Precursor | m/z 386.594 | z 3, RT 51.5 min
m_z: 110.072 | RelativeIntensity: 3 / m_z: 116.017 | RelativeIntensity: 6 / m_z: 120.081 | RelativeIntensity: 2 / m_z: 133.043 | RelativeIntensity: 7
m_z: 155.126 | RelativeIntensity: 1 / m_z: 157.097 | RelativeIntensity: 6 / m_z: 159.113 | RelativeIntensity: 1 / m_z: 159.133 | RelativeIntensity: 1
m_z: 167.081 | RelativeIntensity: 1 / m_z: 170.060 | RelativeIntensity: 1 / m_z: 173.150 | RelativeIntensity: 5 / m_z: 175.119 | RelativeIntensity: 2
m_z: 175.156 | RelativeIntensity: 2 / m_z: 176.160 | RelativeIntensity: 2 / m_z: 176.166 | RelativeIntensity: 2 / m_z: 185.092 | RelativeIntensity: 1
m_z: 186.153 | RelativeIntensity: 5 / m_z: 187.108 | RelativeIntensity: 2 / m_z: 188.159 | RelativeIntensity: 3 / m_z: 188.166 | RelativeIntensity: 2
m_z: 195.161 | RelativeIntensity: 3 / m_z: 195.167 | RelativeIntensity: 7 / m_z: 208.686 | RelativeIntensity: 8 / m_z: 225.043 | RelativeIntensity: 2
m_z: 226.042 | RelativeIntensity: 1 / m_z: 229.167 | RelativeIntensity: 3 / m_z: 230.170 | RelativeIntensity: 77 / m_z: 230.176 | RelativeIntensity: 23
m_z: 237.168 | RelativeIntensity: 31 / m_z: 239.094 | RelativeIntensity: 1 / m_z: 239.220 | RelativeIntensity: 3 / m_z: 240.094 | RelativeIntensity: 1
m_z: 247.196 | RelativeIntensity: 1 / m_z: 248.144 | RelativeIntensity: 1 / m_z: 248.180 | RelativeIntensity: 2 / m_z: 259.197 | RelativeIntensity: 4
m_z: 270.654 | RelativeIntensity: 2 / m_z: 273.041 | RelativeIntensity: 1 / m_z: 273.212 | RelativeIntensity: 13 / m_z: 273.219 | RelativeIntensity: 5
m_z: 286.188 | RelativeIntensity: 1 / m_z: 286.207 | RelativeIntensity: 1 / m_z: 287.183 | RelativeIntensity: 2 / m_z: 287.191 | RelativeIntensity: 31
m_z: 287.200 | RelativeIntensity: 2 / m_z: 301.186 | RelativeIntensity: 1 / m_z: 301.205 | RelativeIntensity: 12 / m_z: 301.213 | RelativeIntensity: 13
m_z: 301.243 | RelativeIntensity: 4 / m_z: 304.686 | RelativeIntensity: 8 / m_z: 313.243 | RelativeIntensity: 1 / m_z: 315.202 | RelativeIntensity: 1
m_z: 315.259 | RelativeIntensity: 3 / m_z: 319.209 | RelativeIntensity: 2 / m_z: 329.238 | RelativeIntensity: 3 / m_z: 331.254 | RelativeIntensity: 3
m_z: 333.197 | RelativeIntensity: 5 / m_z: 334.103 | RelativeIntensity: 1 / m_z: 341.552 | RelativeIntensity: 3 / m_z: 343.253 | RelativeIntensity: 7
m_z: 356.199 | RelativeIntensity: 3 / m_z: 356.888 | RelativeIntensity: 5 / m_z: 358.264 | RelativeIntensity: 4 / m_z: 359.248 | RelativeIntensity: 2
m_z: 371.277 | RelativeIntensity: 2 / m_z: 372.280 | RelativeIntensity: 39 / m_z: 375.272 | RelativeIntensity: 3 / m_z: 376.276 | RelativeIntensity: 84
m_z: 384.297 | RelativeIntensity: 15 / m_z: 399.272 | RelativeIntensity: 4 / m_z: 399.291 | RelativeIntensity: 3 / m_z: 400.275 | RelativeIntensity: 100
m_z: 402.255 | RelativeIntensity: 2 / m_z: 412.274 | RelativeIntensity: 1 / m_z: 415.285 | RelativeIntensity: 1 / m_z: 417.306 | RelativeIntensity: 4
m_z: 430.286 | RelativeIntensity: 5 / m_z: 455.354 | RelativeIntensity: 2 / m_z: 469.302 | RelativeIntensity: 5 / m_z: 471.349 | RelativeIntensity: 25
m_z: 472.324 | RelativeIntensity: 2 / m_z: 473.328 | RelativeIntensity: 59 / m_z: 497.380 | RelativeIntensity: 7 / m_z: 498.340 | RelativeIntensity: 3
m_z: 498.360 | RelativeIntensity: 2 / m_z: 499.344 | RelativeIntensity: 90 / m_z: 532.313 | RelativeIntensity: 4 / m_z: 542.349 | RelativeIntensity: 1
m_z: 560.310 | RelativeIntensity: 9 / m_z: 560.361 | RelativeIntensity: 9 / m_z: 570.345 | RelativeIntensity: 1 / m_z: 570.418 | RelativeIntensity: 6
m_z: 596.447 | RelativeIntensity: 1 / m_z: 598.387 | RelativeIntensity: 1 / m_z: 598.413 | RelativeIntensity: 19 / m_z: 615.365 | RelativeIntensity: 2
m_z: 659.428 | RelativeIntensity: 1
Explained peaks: y1 (376.28), y2 (473.33), y2²⁺ (237.17), y3 (560.36), y4 (659.43), b1 (287.19), b2 (400.28), b3 (499.34), b4 (598.41), y1-H2O (358.26), y1-NH3 (359.25), y3-H2O (542.35), a1 (259.20), a2 (372.28), a3 (471.35), a4 (570.42), int SP-CO (157.10), int VS-CO (159.11), int SP-H2O (167.08), int SP (185.09), int VS (187.11), tag ion (230.17)
Likeliest peptide: (+229.16)-GLVVSPK(+229.16)
Conf.: tentative, 60%
Other possibilities: (+229.16)-AVVVSPK(+229.16) (doubtful, 35%)
Another sequence also explains some of the peaks.
Observed mass: 1156.760 Da

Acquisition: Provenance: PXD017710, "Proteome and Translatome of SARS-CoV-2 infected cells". The biological source of the sample is Homo sapiens. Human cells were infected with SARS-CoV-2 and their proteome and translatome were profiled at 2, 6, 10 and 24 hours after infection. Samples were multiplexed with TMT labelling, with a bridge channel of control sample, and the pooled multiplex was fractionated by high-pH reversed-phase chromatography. Sample details: run type: fraction series; material: cells; fraction: 7. The protease here was trypsin. Data were collected with HCD fragmentation on Q Exactive HF.